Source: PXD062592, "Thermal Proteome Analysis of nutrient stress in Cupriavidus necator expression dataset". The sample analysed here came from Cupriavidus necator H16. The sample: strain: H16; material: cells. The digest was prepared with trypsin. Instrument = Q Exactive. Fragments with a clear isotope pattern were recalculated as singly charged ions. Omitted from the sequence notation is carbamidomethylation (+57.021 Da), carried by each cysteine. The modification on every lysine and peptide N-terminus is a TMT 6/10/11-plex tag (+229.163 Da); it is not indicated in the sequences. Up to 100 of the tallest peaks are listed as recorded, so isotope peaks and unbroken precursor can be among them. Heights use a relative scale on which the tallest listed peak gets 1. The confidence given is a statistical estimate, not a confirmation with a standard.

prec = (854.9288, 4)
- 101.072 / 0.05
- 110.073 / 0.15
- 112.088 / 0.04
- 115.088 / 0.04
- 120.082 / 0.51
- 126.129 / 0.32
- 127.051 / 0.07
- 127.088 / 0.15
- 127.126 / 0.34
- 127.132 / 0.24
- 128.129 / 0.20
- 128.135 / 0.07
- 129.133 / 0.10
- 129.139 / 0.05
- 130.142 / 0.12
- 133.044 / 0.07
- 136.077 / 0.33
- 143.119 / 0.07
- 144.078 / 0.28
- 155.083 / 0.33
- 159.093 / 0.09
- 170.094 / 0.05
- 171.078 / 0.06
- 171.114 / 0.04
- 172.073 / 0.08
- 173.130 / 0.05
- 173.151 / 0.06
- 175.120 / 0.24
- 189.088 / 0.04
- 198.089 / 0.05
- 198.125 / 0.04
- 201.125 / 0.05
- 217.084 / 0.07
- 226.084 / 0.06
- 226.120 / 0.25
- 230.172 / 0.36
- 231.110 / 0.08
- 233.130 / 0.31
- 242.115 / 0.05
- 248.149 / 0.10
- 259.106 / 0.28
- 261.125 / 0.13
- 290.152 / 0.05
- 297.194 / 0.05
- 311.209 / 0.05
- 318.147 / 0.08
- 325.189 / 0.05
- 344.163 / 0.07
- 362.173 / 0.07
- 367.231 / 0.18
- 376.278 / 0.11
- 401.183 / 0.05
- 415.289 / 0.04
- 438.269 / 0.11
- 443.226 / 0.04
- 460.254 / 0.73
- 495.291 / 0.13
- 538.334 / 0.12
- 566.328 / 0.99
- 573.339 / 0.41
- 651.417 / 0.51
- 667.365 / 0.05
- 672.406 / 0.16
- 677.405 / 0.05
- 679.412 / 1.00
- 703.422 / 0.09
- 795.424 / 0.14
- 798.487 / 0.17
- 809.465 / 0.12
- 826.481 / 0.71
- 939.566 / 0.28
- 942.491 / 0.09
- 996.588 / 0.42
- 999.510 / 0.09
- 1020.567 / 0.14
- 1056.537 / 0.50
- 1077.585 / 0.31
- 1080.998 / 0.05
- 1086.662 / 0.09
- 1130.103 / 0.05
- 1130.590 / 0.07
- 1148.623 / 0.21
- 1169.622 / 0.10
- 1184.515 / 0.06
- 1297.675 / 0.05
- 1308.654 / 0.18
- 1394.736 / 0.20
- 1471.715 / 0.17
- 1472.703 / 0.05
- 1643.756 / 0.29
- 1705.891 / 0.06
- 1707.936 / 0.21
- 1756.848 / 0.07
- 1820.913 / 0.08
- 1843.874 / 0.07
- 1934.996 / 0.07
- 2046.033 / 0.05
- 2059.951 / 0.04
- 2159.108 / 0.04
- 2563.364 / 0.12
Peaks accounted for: 175.12 is y1, 460.25 is y4, 573.34 is y5, 672.41 is y6, 809.47 is y7, 1020.57 is y9, 1077.59 is y10, 1148.62 is y11, 1308.65 is y12, 1471.72 is y13, 1643.76 is y15, 1756.85 is y16, 1843.87 is y17, 2059.95 is y19, 1081.00 is y20++, 367.23 is b1, 438.27 is b2, 495.29 is b3, 248.15 is b3++, 566.33 is b4, 679.41 is b5, 826.48 is b6, 939.57 is b7, 996.59 is b8, 443.23 is y4-NH3, 538.33 is a4, 651.42 is a5, 798.49 is a6, 127.09 is internal-GP-CO, 143.12 is internal-LG-CO, 155.08 is internal-GP, 171.08 is internal-TS-H2O, 171.11 is internal-LG, 173.13 is internal-SL-CO, 189.09 is internal-TS, 201.13 is internal-SL, 217.08 is internal-SE, 226.12 is internal-AGP, 233.13 is internal-PY-CO, 261.13 is internal-PY, 318.15 is internal-GPY, 344.16 is internal-PYT-H2O, 362.17 is internal-PYT, 110.07 is imm(H), 112.09 is imm(R-NH3), 120.08 is imm(F), 133.04 is imm(C(cam)), 136.08 is imm(Y), 230.17 is intact tag, 126.13 is reporter, 127.13 is reporter, 127.13 is reporter, 128.13 is reporter, 128.14 is reporter, 129.13 is reporter, 129.14 is reporter, 130.14 is reporter
Likeliest peptide: HAGAIFLGPYTSESLGDYCAGPNHVLPTSR - almost certain
Mods: only the fixed ones
Elemental formula: C149[13C]4H231N40[15N]O46S
Mass error: +1.1 ppm
Backbone bonds with an ion: 23 of 29
Protein's organism: Cupriavidus necator
Precursor neutral mass: 3415.686 Da
Residues whose order the peaks leave open: P9-Y10, S12-E13, G16-D17, P22-N23, P27-S29